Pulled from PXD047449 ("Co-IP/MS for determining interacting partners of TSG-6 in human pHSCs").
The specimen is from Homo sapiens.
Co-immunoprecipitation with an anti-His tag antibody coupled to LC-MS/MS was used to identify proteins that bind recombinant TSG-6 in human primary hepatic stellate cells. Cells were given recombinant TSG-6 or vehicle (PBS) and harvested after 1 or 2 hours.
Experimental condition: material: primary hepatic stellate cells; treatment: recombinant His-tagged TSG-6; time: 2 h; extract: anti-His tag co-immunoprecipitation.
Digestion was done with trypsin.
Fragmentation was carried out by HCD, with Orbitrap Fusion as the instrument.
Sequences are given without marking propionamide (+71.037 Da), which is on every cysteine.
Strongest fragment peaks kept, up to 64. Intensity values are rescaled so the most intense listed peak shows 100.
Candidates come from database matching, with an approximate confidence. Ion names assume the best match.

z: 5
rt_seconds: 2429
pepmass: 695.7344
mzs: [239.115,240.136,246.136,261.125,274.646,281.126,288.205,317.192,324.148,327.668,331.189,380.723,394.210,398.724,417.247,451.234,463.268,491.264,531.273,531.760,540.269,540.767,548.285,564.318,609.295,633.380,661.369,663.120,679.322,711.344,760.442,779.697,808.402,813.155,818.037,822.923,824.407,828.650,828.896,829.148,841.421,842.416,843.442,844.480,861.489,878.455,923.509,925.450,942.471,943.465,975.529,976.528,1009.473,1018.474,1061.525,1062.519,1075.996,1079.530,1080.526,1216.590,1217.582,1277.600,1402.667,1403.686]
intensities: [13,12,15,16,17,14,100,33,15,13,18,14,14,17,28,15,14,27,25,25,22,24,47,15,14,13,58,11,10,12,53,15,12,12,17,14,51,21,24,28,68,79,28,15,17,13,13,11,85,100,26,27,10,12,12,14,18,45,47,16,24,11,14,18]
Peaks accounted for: 261.125: b2 | 288.205: y2 | 417.247: y3 | 531.760: y8-H2O 2+ | 540.767: y8 2+ | 609.295: y9 2+ | 663.120: y26 5+ | 679.322: y15 3+ | 711.344: b12-H2O 2+ | 779.697: y17 3+ | 822.923: y12 2+ | 824.407: y6-H2O | 842.416: y6 | 878.455: y13-H2O 2+ | 923.509: b8 | 925.450: y7-H2O | 943.465: y7 | 1009.473: y15-H2O 2+ | 1018.474: y15 2+ | 1062.519: y8-H2O | 1075.996: y16 2+ | 1080.526: y8 | 1217.582: y9 | 1403.686: y10
Potential peptides: {"YPIEHGIITNWDDM(+15.99)EKIWHHTFYN(+0.98)ELR": "85%"}
Theoretical neutral mass: 3473.6139 Da; Intensity explained: 41%; Bond coverage: 14 of 26; Order taken from the database: I3-I8, T9-N10, D13-E15, K16-I17, F22-N24, L26-R27